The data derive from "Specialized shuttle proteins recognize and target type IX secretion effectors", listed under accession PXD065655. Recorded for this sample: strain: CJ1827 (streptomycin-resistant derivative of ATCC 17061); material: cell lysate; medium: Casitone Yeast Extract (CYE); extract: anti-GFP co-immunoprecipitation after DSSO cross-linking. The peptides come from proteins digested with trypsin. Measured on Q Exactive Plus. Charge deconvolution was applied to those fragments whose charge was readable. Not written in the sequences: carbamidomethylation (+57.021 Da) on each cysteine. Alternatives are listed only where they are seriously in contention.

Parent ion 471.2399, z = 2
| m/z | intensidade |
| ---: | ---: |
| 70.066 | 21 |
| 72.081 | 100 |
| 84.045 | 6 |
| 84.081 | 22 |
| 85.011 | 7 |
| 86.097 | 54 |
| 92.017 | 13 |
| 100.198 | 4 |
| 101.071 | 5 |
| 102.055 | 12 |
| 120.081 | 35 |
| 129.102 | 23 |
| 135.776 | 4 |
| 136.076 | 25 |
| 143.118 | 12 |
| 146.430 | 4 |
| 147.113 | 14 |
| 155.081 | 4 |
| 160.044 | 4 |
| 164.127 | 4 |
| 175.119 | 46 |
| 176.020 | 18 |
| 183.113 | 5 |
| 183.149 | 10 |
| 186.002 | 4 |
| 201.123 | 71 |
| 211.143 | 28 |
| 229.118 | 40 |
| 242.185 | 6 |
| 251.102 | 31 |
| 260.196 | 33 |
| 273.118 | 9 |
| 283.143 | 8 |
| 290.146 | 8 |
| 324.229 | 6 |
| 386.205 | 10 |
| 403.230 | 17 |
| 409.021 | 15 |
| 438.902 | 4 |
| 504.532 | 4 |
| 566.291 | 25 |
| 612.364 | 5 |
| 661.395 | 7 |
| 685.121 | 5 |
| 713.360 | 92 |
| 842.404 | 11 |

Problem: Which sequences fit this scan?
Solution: {"VEFYLDR": "99%"}

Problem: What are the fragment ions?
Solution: imm. V = 72.081, imm. E-H2O = 84.045, imm. L/I = 86.097, imm. E = 102.055, imm. F = 120.081, imm. Y = 136.076, y(1) = 175.119, a(2) = 201.123, b(2) = 229.118, y(2)-NH3 = 273.118, y(2) = 290.146, y(3)-NH3 = 386.205, y(3) = 403.230, y(4) = 566.291, y(5) = 713.360, y(6) = 842.404

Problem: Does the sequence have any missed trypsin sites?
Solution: No missed cleavages.

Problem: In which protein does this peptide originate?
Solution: Alpha-2-macroglobulin domain-containing protein (BKM63_03430, A0A1J7BXC3), residues 563 to 569 (other genes whose proteins hold it: 1).

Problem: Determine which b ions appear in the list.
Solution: b2.

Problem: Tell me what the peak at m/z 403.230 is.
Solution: The ion y(3) accounts for m/z 403.230: the last 3 residues (LDR), charge 1+.